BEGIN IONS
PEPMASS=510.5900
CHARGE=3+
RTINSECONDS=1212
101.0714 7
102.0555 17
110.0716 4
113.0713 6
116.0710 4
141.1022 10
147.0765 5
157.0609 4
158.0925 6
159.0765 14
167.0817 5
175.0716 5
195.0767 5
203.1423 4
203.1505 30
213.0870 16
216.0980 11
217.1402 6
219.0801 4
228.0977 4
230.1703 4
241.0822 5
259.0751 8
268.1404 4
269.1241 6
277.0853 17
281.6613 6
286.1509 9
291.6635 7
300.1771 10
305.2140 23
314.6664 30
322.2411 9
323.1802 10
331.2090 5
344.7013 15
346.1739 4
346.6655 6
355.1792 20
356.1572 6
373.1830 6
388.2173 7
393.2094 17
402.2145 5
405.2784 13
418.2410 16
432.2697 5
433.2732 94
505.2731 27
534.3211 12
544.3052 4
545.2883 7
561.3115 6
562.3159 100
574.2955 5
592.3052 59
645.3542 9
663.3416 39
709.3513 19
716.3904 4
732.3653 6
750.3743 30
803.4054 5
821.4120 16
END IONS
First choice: [TMTpro]-QEM[Oxidation]ASASSSQR[Dimethyl]
Confidence: 90%
Molecular formula: C54[13C]7H105N17[15N]2O24S; Mass error: +0.4 ppm; Share of listed intensity explained: 70%; Backbone bonds with an ion: 10 of 10; Neutral mass: 1528.748 Da
Annotated peaks: [(203.1505, "y1"), (331.2090, "y2"), (418.2410, "y3"), (505.2731, "y4"), (592.3052, "y5"), (663.3416, "y6"), (750.3743, "y7"), (821.4120, "y8"), (433.2732, "b1"), (562.3159, "b2"), (709.3513, "b3"), (574.2955, "y5-H2O"), (732.3653, "y7-H2O"), (803.4054, "y8-H2O"), (544.3052, "b2-H2O"), (545.2883, "b2-NH3"), (645.3542, "b3-CH4SO"), (716.3904, "b4-CH4SO"), (405.2784, "a1"), (534.3211, "a2"), (147.0765, "SS-CO internal"), (157.0609, "SS-H2O internal"), (159.0765, "AS internal"), (175.0716, "SS internal"), (216.0980, "SQ internal"), (219.0801, "M[Oxidation]A internal"), (259.0751, "EM[Oxidation]-H2O internal"), (277.0853, "EM[Oxidation] internal"), (101.0714, "immonium Q"), (102.0555, "immonium E"), (305.2140, "whole tag")]

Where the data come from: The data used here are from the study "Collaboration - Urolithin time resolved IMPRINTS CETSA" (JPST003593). Sample organism: Homo sapiens. Sample conditions: strain: HEK293; material: cells; fraction: 2. Enzymatic digestion was performed using trypsin. How were the spectra acquired? On Q Exactive, using HCD.